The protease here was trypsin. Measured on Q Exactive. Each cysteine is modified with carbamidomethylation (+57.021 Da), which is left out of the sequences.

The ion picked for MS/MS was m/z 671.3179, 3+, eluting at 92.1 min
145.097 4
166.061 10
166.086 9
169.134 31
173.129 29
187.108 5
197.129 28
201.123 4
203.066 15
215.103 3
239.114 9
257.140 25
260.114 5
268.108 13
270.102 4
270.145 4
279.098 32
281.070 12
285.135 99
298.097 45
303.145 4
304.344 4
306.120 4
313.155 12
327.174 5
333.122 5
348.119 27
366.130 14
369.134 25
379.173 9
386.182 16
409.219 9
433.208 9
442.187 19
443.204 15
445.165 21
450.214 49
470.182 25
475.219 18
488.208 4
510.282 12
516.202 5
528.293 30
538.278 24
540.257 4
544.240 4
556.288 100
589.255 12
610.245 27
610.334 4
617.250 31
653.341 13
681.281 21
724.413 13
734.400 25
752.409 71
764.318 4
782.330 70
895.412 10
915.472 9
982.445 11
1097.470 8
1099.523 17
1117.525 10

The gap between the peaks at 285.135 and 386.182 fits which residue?
They sit 101.047 apart, and that matches threonine (T) (residue mass 101.048).

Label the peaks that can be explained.
166.086 → y1
313.155 → y2
450.214 → y3
610.245 → y4
681.281 → y5
782.330 → y6
895.412 → y7
982.445 → y8
1097.470 → y9
285.135 → b2
386.182 → b3
443.204 → b4
556.288 → b5
653.341 → b6
327.174 → b6++
752.409 → b7
915.472 → b8
1117.525 → b10
764.318 → y6-H2O
538.278 → b5-H2O
734.400 → b7-H2O
1099.523 → b10-H2O
257.140 → a2
528.293 → a5
724.413 → a7
169.134 → int. PV-CO
173.129 → int. SI-CO
197.129 → int. PV
201.123 → int. SI
203.066 → int. DS
239.114 → int. HT
270.102 → int. CH-CO
279.098 → int. YD
298.097 → int. CH
333.122 → int. TAC
348.119 → int. YDS-H2O
366.130 → int. YDS
369.134 → int. ACH
409.219 → int. HTGL
445.165 → int. CHF
470.182 → int. TACH
475.219 → int. PVYD
516.202 → int. ACHF

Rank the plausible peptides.
FHTGLPVYDSITACHFF
Match confidence: 0.99